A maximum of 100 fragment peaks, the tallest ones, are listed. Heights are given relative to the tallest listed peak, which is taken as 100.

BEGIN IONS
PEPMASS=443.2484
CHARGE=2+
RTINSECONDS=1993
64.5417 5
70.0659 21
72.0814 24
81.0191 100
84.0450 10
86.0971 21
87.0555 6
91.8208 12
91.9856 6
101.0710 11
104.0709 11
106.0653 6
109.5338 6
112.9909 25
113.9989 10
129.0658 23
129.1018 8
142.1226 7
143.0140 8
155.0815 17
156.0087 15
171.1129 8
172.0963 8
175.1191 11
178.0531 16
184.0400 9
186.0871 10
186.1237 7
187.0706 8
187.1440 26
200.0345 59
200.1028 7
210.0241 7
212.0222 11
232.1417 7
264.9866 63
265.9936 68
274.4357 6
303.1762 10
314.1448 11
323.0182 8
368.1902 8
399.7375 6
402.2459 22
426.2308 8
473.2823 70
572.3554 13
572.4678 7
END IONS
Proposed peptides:
* AGANVAVAGR (firm, 99%)
Formula: C36H64N14O12
Calculated mass: 884.4828 Da
Matched intensity: 25%
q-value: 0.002
Neutral mass: 884.482 Da
Residues the ladder does not order: A1-G2
Assignments: 473.2823 = y5, 72.0814 = V immonium, 129.0658 = b2, 402.2459 = y4, 572.3554 = y6, 175.1191 = y1, 101.0710 = a2, 314.1448 = b4, 303.1762 = y3, 200.1028 = b3, 232.1417 = y2, 87.0555 = N immonium

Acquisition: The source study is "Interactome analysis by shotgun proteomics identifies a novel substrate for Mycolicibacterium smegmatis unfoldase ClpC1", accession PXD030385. Derived from Mycolicibacterium smegmatis MC2 155. Experimental condition: strain: MC2155; treatment: anti-FLAG co-immunoprecipitation. Enzymatic digestion was performed using trypsin. Instrument used: Q Exactive.